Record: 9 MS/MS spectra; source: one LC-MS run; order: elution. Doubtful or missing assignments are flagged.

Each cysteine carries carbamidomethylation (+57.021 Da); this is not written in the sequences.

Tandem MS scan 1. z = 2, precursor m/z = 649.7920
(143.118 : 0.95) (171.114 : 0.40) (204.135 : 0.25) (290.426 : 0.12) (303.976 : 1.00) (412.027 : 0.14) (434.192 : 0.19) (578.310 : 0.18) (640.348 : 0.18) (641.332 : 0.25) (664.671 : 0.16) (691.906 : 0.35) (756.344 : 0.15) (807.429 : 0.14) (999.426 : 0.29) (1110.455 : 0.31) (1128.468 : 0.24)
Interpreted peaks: y2 = 204.14, y6 = 756.34, y8 = 999.43, y9 = 1128.47, b2 = 171.11, y7-NH3++ = 434.19, y9-H2O = 1110.46, a2 = 143.12
Match: GIEDQDNWHGK (probable)
Elemental formula: C55H79N17O20
Order taken from the database: G1-I2, D4-Q5, D6-H9, G10-K11

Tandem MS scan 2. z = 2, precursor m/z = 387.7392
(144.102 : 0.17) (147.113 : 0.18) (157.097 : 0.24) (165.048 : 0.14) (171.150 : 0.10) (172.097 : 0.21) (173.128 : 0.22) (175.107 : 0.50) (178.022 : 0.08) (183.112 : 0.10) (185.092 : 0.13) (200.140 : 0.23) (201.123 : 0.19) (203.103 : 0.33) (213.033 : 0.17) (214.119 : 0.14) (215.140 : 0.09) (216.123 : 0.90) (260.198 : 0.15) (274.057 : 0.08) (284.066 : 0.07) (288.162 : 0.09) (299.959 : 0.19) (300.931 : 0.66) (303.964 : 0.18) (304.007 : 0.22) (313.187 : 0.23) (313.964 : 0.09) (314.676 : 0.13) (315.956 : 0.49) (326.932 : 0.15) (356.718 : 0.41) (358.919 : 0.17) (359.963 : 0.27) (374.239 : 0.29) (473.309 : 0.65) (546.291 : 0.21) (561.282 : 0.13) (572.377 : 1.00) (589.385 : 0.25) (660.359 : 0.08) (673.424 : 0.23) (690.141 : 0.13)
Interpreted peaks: y1 = 147.11, y2 = 260.20, y3 = 374.24, y4 = 473.31, y5 = 572.38, y6 = 673.42, b2 = 203.10, b2-H2O = 185.09, a2 = 175.11, internal-VVN = 313.19
Match: TTVVNLK (secure)
Elemental formula: C34H63N9O11
Source protein: CSC1-like protein 2 isoform X1 (tmem63ba, A0AC58H343)
Order taken from the database: none

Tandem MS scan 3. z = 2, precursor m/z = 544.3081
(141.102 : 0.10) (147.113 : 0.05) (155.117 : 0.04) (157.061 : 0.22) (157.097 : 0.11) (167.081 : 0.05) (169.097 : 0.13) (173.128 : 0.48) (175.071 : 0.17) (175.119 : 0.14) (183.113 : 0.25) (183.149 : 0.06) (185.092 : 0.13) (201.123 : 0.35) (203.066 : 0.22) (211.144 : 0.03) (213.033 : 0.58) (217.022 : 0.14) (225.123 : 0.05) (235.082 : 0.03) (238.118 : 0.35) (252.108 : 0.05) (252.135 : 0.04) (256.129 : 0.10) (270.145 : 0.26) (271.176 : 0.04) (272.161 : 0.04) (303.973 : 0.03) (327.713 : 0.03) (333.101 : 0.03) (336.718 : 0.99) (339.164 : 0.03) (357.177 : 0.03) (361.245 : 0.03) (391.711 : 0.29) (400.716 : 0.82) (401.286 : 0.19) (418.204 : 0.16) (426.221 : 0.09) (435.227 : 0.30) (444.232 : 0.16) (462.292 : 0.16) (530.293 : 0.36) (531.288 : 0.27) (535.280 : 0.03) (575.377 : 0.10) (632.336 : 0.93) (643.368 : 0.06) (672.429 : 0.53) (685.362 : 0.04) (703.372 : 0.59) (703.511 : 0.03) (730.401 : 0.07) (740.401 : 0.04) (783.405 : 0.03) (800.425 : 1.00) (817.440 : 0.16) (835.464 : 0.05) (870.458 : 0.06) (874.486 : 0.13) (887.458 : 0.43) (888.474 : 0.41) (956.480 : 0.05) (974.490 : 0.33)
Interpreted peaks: no assignments
Match: no reliable match

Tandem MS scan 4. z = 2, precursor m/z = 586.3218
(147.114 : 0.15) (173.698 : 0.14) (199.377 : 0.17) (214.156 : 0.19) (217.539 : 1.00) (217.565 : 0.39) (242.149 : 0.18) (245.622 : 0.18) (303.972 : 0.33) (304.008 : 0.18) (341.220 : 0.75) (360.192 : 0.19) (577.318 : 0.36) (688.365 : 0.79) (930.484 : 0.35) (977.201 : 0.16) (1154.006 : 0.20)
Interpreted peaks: y1 = 147.11, y3 = 341.22, y6 = 688.37, y8 = 930.48, b2 = 242.15, a2 = 214.16, p-H2O++ = 577.32
Match: QLLEPYSPPK (favoured)

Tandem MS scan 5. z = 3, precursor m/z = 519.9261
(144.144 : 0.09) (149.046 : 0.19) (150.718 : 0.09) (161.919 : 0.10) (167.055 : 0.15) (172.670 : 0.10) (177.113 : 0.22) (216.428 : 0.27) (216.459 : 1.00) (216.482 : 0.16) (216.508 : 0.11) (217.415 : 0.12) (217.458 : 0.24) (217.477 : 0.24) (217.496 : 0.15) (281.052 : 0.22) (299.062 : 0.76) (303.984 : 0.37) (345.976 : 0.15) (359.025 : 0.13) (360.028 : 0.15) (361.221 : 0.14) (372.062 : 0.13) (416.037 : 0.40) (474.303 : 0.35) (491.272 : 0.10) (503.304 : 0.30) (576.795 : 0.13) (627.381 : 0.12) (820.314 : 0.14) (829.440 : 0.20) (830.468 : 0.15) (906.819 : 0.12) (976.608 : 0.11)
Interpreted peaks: no assignments
Match: none found

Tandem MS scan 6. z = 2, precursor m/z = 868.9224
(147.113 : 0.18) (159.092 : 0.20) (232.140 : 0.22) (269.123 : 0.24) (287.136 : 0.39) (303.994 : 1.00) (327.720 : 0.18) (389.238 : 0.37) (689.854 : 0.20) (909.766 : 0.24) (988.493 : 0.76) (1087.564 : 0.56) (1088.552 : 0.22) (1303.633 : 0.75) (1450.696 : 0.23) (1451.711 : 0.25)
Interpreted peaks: y1 = 147.11, y3 = 389.24, y8 = 988.49, y9 = 1087.56, y11 = 1303.63, y12 = 1450.70, b3 = 287.14, b3-H2O = 269.12, y12 M+1 = 1451.71
Match: ASQFSEVNQDEILEK (probable)
Elemental formula: C74H117N19O29
Source protein: Rp1-like 1b (rp1l1b, E7F542)
Order taken from the database: A1-Q3, S5-E6, N8-I12, L13-E14

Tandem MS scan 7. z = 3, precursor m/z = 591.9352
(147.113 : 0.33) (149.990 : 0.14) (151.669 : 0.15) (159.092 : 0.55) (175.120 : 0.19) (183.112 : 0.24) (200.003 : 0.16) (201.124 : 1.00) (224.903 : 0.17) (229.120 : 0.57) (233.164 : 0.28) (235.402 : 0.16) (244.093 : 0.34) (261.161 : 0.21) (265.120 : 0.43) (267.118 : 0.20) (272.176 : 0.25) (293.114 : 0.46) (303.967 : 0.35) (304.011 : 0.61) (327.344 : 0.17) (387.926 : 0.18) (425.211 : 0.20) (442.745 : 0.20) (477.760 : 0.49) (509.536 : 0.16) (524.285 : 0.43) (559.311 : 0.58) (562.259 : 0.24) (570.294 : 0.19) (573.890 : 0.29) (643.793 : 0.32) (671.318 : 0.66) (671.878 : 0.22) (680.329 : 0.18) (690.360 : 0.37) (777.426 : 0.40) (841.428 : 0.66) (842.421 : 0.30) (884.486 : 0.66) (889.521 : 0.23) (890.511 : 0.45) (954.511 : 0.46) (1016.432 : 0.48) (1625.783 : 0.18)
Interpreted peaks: no assignments
Match: unassigned

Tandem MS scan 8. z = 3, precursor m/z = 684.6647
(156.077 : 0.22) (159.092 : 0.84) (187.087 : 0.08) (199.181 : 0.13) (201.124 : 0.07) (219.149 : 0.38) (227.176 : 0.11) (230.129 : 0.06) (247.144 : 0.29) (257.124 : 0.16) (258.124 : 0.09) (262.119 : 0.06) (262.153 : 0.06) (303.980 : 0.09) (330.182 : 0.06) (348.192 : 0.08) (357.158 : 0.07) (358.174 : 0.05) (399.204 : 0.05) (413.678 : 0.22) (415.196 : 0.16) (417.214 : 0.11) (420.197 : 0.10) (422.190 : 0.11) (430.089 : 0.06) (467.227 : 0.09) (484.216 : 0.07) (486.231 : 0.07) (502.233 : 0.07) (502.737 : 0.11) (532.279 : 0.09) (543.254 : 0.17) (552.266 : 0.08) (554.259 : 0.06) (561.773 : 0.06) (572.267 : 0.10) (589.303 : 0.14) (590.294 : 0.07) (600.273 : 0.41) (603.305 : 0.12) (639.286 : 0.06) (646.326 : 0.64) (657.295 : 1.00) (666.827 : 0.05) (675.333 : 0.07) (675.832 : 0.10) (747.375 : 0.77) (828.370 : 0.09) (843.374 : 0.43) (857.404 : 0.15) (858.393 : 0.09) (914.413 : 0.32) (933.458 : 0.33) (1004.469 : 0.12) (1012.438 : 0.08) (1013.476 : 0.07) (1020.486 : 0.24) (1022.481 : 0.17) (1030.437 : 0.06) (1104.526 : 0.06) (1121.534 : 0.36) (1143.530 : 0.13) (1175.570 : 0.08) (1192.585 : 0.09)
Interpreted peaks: no assignments
Match: unidentified
A peptide near this m/z would explain some peaks: VFTSWTGGGAAASR, 2+, precursor 684.34. Ions: b2 = 247.14, y2 = 262.15, b3 = 348.19, y7 = 589.30, y8 = 646.33, y9 = 747.38, y10 = 933.46, y11 = 1020.49, y12 = 1121.53

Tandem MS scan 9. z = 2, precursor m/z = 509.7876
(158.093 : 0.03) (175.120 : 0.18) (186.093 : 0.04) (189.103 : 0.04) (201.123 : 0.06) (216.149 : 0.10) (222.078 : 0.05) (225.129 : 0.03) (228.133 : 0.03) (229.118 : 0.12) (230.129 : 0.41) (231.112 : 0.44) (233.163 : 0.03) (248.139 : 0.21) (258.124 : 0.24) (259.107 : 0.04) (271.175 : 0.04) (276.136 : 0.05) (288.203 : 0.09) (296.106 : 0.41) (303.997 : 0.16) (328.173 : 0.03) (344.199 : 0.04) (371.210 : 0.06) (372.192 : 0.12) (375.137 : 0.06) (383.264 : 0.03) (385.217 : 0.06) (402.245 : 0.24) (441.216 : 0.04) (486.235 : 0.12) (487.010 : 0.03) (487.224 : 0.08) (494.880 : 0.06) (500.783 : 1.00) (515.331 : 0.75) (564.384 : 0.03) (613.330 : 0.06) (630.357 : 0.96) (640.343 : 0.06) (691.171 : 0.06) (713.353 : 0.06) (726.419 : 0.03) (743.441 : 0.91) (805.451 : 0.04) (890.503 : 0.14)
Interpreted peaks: y1 = 175.12, y2 = 288.20, y3 = 402.25, y4 = 515.33, y5 = 630.36, y6 = 743.44, b3 = 276.14, y1-NH3 = 158.09, y2-NH3 = 271.18, y3-NH3 = 385.22, y5-NH3 = 613.33, y6-NH3 = 726.42, b3-H2O = 258.12, b4-H2O = 371.21, b5-H2O = 486.24, b7-H2O = 713.35, a3 = 248.14, p-H2O++ = 500.78, internal-LD-CO = 201.12, internal-IN = 228.13, internal-LD = 229.12
Match: AFGLDINLR (uncertain); alternatively AFGDLINLR (outside chance)
The peaks leave doubt about the order of one residue pair.

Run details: Organism(s): Danio rerio. Study of the role of Bbs1/BBSome in zebrafish photoreceptor outer segment protein composition. Outer segments were mechanically isolated and sucrose-gradient enriched from adult (5 month) zygotic bbs1 mutants and wild-type sibling controls (4 pooled samples each) and analysed by label-free quantitative proteomics. Outer segments isolated from dissected retinae, sucrose gradient enrichment, iST kit digestion (trypsin), iRT spike-in; nanoLC C18 (M-Class) on Q Exactive HF-X, DDA top20 HCD, label-free quantification. Recorded for this sample: material: photoreceptor outer segments (retina); genotype: wild type sibling; time: adult, 5 months; extract: sucrose gradient enriched outer segments. Proteolysis was carried out with trypsin. Fragmented by HCD.